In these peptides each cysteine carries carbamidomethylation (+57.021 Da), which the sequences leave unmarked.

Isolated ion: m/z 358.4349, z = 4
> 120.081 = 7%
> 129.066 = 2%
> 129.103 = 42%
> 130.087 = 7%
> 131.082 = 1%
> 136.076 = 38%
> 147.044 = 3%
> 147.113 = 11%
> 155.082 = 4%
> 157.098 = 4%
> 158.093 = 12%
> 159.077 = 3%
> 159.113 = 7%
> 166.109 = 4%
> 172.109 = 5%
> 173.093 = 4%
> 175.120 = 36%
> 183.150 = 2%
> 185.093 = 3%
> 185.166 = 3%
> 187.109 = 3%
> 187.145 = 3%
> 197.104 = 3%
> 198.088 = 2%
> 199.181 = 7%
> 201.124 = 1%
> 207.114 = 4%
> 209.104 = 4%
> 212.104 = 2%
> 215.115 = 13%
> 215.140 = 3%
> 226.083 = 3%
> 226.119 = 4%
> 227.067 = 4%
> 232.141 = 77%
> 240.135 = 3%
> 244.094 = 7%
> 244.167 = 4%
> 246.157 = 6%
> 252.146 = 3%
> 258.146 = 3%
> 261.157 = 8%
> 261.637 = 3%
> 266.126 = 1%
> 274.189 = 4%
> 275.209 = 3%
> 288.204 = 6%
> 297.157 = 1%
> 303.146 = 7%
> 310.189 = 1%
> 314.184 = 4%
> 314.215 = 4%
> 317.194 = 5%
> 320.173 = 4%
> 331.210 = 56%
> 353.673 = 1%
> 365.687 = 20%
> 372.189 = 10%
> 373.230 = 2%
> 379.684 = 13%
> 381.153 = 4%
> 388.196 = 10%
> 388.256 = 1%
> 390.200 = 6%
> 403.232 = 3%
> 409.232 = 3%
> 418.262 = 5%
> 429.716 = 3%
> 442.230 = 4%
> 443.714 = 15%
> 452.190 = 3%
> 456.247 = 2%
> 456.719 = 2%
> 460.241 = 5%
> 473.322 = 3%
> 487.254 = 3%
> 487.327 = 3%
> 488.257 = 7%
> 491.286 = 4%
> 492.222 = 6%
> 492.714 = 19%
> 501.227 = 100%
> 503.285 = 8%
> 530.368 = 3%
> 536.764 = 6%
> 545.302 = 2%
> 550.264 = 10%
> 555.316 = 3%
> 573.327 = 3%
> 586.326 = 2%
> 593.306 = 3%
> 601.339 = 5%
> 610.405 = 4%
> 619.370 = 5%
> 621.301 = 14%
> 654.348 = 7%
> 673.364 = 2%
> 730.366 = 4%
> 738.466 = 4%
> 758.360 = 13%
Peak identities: y1 +R (175.120), y2 +G (232.141), y3 +V (331.210), y3 2+ (166.109), y5 +DV (545.302), y6 +Q (673.364), b2 +YR (320.173), b4 +TE (550.264), b5 +A (621.301), b6 +H (758.360), b6 2+ (379.684), b7 2+ +Q (443.714), b8 2+ +D (501.227), y1-NH3 (158.093), y2-NH3 (215.115), y3-NH3 (314.184), b2-NH3 (303.146), b8-H2O 2+ (492.222), b8-NH3 2+ (492.714), a5 (593.306), a6 (730.366), int. VG-CO (129.103), int. VG (157.098), int. AH (209.104), int. QD (244.094), int. HQ (266.126), int. HQD (381.153), int. QDVV (442.230), int. AHQD (452.190), imm Y (136.076)
Best candidate: YRTEAHQDVVGR
Assignment confidence: 99%
Modifications: none | Molecular formula: C60H95N21O20 | Calculated monoisotopic mass: 1429.7062 Da | Mass error: +3.0 ppm | Bond coverage: 9 of 11 | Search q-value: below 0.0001 | Protein: RNA cytidine acetyltransferase (NAT10, Q9H0A0) | Residues: 171-182 | Organism: Homo sapiens

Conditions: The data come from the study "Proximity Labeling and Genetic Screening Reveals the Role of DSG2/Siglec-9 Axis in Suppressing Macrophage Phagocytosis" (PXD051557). The sample derives from Homo sapiens. Protease used: trypsin. Which instrument and fragmentation? Q Exactive and HCD.